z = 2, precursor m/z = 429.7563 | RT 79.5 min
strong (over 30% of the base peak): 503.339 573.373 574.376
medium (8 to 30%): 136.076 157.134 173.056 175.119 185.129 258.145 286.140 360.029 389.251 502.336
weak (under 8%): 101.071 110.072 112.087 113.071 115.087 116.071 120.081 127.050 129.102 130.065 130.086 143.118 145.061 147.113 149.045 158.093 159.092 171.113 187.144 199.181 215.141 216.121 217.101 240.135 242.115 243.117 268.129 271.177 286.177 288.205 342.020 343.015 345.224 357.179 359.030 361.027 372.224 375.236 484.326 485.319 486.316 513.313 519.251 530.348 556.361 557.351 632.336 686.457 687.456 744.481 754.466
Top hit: DGLALTLR (0.99)
Mods: none; Formula: C37H67N11O12; Calculated mass: 857.4971 Da; Mass error: +1.1 ppm; Bond coverage: 6 of 7; From protein: 30K protein 4 (101747018, H9B437); Order not fixed by the main ion series: D1-G2
Peak annotations: {"112.09": "Imm-R-17", "143.12": "int. GL-28", "145.06": "a2", "157.13": "int. LA-28", "158.09": "y1-17", "171.11": "int. GL", "173.06": "b2", "175.12": "y1", "185.13": "int. LA", "187.14": "int. LT-28", "215.14": "int. LT", "258.15": "a3", "268.13": "b3-18", "271.18": "y2-17", "286.14": "b3", "286.18": "int. ALT", "288.21": "y2", "357.18": "b4", "372.22": "y3-17", "389.25": "y3", "484.33": "y4-18", "502.34": "y4", "573.37": "y5", "686.46": "y6"}

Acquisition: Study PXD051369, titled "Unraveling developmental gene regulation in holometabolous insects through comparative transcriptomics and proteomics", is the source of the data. Species sampled: Bombyx mori. Experimental condition: material: whole animal; time: egg, freshly laid (white); stage: egg. Proteolysis was carried out with trypsin. How were the spectra acquired? On Orbitrap Exploris 480, using HCD.